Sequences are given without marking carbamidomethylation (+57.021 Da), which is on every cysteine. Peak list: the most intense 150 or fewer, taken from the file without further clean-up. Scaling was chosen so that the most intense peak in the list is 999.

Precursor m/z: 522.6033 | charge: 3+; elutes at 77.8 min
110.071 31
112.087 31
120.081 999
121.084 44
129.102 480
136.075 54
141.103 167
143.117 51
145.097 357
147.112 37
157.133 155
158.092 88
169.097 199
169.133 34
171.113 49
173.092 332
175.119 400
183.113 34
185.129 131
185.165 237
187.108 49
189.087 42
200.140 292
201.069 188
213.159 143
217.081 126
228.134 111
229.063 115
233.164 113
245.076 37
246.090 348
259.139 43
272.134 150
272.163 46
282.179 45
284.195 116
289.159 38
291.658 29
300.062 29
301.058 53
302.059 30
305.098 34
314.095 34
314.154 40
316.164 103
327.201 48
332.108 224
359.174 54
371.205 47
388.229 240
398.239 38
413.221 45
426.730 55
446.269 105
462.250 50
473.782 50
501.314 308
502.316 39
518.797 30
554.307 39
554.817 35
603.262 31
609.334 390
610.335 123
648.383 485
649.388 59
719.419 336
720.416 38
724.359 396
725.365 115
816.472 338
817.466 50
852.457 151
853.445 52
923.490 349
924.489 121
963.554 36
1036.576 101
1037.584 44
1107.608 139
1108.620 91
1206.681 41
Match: TAVSEDFPAFIVNR (confidence 99%)
Monoisotopic mass: 1564.7886 Da | From protein: 3-hydroxybutyryl-CoA dehydrogenase (SAMN04488557_3622, A0A1I7NUB3) | Position in protein: 196-209 | Precursor neutral mass: 1564.788 Da | Peptide ends: one end was not made by the enzyme
Fragment ions:
112.087 → imm(R-NH3)
120.081 → imm(F)
121.084 → imm(F) isotope
141.103 → int(PA-CO)
143.117 → int(AV-CO)
145.097 → a2
158.092 → y1-NH3
169.097 → int(PA)
171.113 → int(AV)
173.092 → b2
175.119 → y1
185.165 → int(IV-CO)
187.108 → int(VS)
189.087 → int(SE-CO)
213.159 → int(IV)
217.081 → int(SE)
245.076 → int(ED)
272.134 → y2-NH3
272.163 → b3
289.159 → y2
316.164 → int(FPA)
327.201 → int(IVN)
332.108 → int(SED)
371.205 → y3-NH3
388.229 → y3
501.314 → y4
502.316 → y4 isotope
603.262 → b6
648.383 → y5
649.388 → y5 isotope
719.419 → y6
720.416 → y6 isotope
724.359 → y13-NH3^2
816.472 → y7

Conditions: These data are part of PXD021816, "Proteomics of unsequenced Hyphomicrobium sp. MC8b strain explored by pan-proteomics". The sample derives from Hyphomicrobium sp. MC8b. Sample conditions: strain: MC8b; material: cells; medium: mineral minimal medium; time: exponential phase; genome: PRJEB40967. Protein digestion was performed with trypsin. The spectra were recorded on Q Exactive HF.